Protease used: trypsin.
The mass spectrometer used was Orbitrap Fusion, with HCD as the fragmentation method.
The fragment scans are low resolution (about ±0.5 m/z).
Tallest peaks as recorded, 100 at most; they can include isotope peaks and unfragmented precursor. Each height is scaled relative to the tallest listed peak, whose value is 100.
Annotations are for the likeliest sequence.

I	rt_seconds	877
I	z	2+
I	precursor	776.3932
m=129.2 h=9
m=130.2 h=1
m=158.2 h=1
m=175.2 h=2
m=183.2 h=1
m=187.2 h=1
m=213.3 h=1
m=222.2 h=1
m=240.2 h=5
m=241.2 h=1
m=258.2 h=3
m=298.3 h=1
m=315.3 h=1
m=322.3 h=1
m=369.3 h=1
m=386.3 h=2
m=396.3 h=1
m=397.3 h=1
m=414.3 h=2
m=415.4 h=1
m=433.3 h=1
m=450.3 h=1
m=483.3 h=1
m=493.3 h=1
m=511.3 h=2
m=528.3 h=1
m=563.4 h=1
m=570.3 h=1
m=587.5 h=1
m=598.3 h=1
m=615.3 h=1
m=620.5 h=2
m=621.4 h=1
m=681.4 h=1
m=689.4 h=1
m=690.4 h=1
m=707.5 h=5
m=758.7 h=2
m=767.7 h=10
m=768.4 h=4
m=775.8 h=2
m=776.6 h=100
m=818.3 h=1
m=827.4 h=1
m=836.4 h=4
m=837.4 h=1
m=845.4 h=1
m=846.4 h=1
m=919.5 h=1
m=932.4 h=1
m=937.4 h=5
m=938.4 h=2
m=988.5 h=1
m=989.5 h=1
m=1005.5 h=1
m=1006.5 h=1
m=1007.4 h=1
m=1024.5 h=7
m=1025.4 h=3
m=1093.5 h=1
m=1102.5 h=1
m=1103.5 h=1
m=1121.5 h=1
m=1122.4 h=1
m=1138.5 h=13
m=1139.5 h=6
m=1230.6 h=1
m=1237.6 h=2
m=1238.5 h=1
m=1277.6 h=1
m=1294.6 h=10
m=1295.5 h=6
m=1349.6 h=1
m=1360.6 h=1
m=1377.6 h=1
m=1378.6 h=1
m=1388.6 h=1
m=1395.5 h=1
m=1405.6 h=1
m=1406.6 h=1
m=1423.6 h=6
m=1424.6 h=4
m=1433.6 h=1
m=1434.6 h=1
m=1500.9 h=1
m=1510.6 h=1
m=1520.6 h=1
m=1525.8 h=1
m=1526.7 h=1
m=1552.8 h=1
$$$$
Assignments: 175.2 = y1 +R; 322.3 = y2 +F; 450.3 = y3 +Q; 563.4 = y4 +L; 620.5 = y5 +G; 707.5 = y6 +S; 836.4 = y7 +E; 937.4 = y8 +T; 1024.5 = y9 +S; 1138.5 = y10 +N; 1237.6 = y11 +V; 1294.6 = y12 +G; 1423.6 = y13 +E; 258.2 = b2 +KE; 315.3 = b3 +G; 414.3 = b4 +V; 528.3 = b5 +N; 615.3 = b6 +S; 845.4 = b8 +TE; 932.4 = b9 +S; 989.5 = b10 +G; 1102.5 = b11 +L; 1230.6 = b12 +Q; 1377.6 = b13 +F; 689.4 = y6-H2O; 690.4 = y6-NH3; 818.3 = y7-H2O; 919.5 = y8-H2O; 1006.5 = y9-H2O; 1121.5 = y10-NH3; 1277.6 = y12-NH3; 1405.6 = y13-H2O; 1406.6 = y13-NH3; 240.2 = b2-H2O; 298.3 = b3-NH3; 396.3 = b4-H2O; 397.3 = b4-NH3; 511.3 = b5-NH3; 598.3 = b6-NH3; 827.4 = b8-H2O; 1360.6 = b13-NH3; 386.3 = a4; 767.7 = p-H2O 2+; 415.4 = b4 isotope; 621.4 = y5 isotope; 837.4 = y7 isotope; 846.4 = b8 isotope; 938.4 = y8 isotope; 1025.4 = y9 isotope; 1103.5 = b11 isotope; 1122.4 = y10-NH3 isotope; 1139.5 = y10 isotope; 1238.5 = y11 isotope; 1295.5 = y12 isotope; 1378.6 = b13 isotope; 1424.6 = y13 isotope
Top hit: KEGVNSTESGLQFR (confidence 0.99)
PTMs: none; Molecular formula: C65H106N20O24; Monoisotopic mass: 1550.7689 Da; Precursor error: +1.9 ppm; Explained intensity: 50%